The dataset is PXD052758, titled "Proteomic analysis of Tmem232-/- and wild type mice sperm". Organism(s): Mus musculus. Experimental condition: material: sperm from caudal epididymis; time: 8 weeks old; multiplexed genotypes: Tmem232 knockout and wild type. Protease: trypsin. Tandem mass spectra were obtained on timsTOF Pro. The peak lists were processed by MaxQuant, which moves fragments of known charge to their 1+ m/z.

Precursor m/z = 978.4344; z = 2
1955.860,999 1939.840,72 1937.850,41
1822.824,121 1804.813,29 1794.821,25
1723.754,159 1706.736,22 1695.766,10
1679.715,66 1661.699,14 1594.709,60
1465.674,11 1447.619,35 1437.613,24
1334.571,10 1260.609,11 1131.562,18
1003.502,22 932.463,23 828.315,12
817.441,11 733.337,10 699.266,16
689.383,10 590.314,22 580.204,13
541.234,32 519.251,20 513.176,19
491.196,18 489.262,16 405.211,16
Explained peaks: y4 (513.176) | y16 (1437.613) | y19 (1679.715) | b3 (405.211) | b5 (519.251) | b18 (1594.709) | b19 (1723.754) | b20 (1822.824) | y19-H2O (1661.699) | b19-NH3 (1706.736) | b20-H2O (1804.813) | a19 (1695.766) | a20 (1794.821) | precursor (1955.860)
Candidate sequences:
#1 LYQGGPGGGGSSGGPTIEEVD with a sodium ion in place of a proton (+21.982 Da) (unlocalised), 40%